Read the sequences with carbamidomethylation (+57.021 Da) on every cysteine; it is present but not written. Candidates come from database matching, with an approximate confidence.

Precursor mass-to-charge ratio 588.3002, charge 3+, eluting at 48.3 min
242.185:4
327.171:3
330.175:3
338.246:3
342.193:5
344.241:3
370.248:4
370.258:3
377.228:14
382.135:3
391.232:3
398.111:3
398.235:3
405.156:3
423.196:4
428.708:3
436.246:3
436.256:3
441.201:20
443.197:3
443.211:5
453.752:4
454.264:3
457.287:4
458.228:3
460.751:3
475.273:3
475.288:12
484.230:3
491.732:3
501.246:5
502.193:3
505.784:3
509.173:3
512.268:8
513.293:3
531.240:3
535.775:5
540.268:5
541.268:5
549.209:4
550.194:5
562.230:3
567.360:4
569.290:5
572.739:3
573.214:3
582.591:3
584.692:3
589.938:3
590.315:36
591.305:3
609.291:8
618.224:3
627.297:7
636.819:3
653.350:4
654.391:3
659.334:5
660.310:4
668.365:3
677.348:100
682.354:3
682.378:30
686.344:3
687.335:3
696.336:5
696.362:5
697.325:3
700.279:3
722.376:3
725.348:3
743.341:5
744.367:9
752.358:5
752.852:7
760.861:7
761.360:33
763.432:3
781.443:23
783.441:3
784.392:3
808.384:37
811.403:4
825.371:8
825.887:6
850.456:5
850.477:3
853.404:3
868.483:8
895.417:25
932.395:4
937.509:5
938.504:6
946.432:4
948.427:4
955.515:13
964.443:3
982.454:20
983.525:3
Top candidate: LKPLDDVSSM(ox)SDAQLK
Confidence in the match: 90%
Elemental formula: C74H127N19O28S
Precursor mass error: -1.8 ppm
Intensity explained: 39%
Stretches of unproven order: L1-K2, P3-D5, M10-Q14, L15-K16
Assignments: b2 = 242.185 | y3-H2O = 370.248 | b7^2+ = 391.232 | int. PLDD = 441.201 | y9^2+ = 491.732 | int. PLDDV = 540.268 | y10^2+ = 541.268 | b5 = 567.360 | int. PLDDVS = 627.297 | b6 = 682.378 | b14-H2O^2+ = 743.341 | b14^2+ = 752.358 | y14-NH3^2+ = 752.852 | y14^2+ = 761.360 | b7-H2O = 763.432 | b7 = 781.443 | y7 = 808.384 | b8-H2O = 850.477 | b8 = 868.483 | y8 = 895.417 | b9-H2O = 937.509 | b9-H2O isotope = 938.504 | b9 = 955.515 | y9-H2O = 964.443 | y9 = 982.454

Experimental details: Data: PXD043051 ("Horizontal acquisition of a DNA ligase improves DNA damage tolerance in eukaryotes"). This one is from Adineta vaga. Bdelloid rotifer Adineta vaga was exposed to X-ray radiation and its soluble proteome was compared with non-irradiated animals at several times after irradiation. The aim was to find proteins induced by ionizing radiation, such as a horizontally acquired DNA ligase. Sample details: material: whole animal soluble protein extract. The protease used was trypsin. The instrument used was timsTOF Pro.